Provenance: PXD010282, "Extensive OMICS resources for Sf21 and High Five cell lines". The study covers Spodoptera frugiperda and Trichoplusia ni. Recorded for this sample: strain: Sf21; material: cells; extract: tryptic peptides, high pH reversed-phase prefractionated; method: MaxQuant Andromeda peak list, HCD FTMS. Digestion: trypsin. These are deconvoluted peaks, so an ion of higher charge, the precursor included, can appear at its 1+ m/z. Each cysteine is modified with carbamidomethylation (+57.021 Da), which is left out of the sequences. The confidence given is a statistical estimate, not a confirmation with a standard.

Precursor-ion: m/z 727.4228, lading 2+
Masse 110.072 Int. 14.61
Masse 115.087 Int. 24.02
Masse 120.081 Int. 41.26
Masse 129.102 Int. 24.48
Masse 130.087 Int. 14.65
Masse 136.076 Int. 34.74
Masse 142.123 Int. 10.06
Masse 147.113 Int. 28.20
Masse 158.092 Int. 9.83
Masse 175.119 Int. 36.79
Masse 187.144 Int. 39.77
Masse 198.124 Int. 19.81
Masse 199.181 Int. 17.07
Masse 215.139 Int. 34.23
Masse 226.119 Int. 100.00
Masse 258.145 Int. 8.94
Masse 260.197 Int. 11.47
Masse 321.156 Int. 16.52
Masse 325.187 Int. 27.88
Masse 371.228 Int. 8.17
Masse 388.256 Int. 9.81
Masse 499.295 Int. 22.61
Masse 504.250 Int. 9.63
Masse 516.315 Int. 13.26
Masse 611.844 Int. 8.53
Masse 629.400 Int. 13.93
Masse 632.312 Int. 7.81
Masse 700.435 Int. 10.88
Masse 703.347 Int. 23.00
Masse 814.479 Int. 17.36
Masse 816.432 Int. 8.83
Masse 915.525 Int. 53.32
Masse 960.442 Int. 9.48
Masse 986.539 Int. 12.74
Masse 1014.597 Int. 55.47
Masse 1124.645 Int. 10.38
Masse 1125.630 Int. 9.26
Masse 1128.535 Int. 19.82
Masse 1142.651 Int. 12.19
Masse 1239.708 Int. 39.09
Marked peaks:
147.113	y1 +K
260.197	y2 +L
388.256	y3 +Q
516.315	y4 +Q
629.400	y5 +L
700.435	y6 +A
814.479	y7 +N
915.525	y8 +T
1014.597	y9 +V
1142.651	y10 +Q
1239.708	y11 +P
215.139	b2 +IT
129.102	y1-H2O
130.087	y1-NH3
371.228	y3-NH3
1124.645	y10-H2O
1125.630	y10-NH3
611.844	y11-NH3^2
187.144	a2
198.124	PQ-CO internal
226.119	PQ internal
325.187	PQV internal
Sequence: ITPQVTNALQQLK (99%)
Modifications: none
Chemical formula: C64H112N18O20
Calculated mass: 1452.8300 Da
Mass error: +0.7 ppm
Matched intensity: 63%
Bond coverage: 11 of 12
Order not fixed by the main ion series: I1-T2